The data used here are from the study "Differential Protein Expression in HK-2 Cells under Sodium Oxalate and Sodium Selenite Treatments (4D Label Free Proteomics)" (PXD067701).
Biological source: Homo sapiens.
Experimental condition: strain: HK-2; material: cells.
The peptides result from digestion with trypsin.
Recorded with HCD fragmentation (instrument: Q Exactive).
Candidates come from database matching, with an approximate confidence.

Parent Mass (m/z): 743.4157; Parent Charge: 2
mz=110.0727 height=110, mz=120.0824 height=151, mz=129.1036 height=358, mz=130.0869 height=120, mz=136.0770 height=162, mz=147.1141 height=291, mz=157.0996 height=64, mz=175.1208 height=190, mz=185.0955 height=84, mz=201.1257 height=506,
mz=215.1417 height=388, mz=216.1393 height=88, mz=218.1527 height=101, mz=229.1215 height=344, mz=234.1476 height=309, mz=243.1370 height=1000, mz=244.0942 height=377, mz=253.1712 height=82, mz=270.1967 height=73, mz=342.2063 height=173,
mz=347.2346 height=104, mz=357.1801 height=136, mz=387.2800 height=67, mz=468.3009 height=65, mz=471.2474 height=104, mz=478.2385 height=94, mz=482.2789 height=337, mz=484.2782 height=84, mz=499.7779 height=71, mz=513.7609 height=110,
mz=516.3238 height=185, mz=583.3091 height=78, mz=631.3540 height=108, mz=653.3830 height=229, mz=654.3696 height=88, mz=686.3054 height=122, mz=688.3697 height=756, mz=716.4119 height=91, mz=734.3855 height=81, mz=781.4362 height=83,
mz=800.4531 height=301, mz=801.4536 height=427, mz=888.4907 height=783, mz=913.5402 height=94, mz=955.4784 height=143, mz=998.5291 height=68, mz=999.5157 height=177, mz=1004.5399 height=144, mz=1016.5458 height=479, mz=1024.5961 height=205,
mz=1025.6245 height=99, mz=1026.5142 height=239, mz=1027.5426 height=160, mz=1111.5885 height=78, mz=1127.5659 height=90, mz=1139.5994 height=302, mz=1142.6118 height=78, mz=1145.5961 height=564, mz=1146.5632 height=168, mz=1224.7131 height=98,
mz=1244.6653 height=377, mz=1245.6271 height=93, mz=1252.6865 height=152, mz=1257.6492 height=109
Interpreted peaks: [(129.10, "y1-18"), (482.28, "b4"), (234.15, "y2"), (1139.60, "b10"), (147.11, "y1"), (1026.51, "b9"), (1252.69, "b11"), (120.08, "F immonium"), (955.48, "b8"), (130.09, "y1-17"), (513.76, "b9^2"), (347.23, "y3"), (478.24, "b8^2"), (216.14, "y2-18"), (253.17, "b2-17"), (270.20, "b2")]
Putative peptide: LRPDPNFDALISK - confident
Molecular formula: C67H108N18O20 | Monoisotopic mass: 1484.7987 Da | Explained intensity: 22% | Cleavages seen: 7 of 12 | Measured neutral mass: 1484.817 Da | Termini: one end was not made by the enzyme | Residues the ladder does not order: L1-R2, P3-D4, P5-D8